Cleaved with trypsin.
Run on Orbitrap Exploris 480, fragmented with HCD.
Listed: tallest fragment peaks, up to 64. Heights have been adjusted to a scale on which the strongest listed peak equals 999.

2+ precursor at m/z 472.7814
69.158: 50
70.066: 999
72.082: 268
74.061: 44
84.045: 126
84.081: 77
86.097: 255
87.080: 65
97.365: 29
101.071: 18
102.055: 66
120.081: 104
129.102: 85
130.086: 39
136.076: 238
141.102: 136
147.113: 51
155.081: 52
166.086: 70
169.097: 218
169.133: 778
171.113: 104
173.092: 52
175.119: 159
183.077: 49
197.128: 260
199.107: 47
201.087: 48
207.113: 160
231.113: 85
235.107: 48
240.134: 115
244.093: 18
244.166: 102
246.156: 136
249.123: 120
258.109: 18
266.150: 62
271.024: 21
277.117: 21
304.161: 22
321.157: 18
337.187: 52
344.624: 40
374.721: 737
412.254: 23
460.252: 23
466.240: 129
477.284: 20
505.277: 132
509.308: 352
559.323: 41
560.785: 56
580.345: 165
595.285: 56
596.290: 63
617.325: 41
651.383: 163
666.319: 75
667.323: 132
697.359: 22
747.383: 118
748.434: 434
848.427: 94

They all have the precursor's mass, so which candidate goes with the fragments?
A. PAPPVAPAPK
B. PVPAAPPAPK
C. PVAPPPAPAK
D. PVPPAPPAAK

(B)

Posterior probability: 0.99
Ions assigned: {"imm. P": 70.066, "imm. V": 72.082, "imm. K-NH3": 84.081, "y1-H2O": 129.102, "y1-NH3": 130.086, "int(PA-CO)": 141.102, "y1": 147.113, "int(PA)": 169.097, "a2": 169.133, "b2": 197.128, "int(PAA)": 240.134, "y2": 244.166, "int(APP)": 266.150, "int(PAAP)": 337.187, "y8 2+": 374.721, "y4": 412.254, "int(PAAPPA)": 505.277, "y5": 509.308, "y6": 580.345, "y7": 651.383, "y8": 748.434}